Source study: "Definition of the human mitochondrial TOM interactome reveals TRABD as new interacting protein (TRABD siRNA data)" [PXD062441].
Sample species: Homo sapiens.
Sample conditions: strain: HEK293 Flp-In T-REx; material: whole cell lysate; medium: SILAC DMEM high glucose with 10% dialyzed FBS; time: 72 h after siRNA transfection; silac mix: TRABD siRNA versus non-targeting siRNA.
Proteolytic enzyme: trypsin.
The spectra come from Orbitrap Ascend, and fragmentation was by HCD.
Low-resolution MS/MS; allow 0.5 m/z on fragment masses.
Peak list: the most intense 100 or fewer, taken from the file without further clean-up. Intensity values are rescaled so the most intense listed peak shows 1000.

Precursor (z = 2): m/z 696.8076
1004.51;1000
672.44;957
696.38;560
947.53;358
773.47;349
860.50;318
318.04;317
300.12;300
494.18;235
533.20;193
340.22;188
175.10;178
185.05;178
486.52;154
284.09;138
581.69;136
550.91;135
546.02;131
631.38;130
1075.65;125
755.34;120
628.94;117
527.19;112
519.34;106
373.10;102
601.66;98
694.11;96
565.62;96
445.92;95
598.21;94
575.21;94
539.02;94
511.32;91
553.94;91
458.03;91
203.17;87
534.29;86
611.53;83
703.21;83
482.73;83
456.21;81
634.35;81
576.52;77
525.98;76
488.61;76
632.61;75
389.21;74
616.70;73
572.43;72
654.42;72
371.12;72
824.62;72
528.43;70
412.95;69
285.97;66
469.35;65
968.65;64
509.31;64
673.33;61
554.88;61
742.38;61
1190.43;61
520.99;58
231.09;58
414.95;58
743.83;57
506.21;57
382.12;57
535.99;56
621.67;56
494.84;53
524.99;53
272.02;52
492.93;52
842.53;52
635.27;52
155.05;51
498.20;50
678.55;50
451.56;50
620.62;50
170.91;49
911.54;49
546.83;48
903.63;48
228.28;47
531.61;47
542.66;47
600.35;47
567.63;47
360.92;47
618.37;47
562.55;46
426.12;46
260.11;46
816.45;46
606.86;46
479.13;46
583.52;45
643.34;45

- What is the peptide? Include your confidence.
  DSDAGSSTPTTSTR[Label:13C(6)15N(4)] (0.99)

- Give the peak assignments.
  175.10 (a2), 185.05 (b2-H2O), 203.17 (b2), 300.12 (b3-H2O), 318.04 (b3), 371.12 (b4-H2O), 373.10 (y3), 389.21 (b4), 456.21 (y4-H2O), 533.20 (b6), 534.29 (b6 isotope), 575.21 (y5), 654.42 (y6-H2O), 672.44 (y6), 673.33 (y6 isotope), 703.21 (b8-H2O), 773.47 (y7), 842.53 (y8-H2O), 860.50 (y8), 947.53 (y9), 1004.51 (y10), 1075.65 (y11)

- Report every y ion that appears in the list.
  y3, y5, y6, y7, y8, y9, y10 and y11.

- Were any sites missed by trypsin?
  None present.